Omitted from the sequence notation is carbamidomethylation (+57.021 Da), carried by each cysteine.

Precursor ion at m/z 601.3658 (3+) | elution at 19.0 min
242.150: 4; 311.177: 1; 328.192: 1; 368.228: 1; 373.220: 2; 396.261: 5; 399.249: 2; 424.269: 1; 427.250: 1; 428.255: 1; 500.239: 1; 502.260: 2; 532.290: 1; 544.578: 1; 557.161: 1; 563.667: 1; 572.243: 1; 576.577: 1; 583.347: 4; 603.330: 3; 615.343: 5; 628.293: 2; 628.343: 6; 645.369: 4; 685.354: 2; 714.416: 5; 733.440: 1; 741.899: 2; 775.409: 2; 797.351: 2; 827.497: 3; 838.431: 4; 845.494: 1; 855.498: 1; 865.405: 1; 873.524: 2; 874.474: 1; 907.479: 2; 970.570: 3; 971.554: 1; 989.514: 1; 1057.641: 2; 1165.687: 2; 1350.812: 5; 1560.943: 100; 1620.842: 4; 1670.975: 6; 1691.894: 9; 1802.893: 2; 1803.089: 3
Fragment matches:
373.22: y3 +PTR
502.26: y4 +E
615.34: y5 +L
714.42: y6 +V
827.50: y7 +L
1165.69: y10 +PQI
583.35: y10++
1350.81: y12 +GK
1560.94: y14 +PI
242.15: b2 +IQ
1670.98: y15-H2O
845.49: b8-NH3
396.26: int. PIGK
Call: IQPIGKPQILVLEPTR - 0.50 / LQPIGKPQILVLEPTR - 0.50
The sequence fits with Ile and with Leu.

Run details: The biological material was derived from Akkermansia muciniphila ATCC BAA-835. Sample conditions: strain: ATCC BAA-835; treatment: monoculture; medium: BHI base medium; material: cell pellet; time: 24 h. Protease used: trypsin. Data were collected on timsTOF Pro.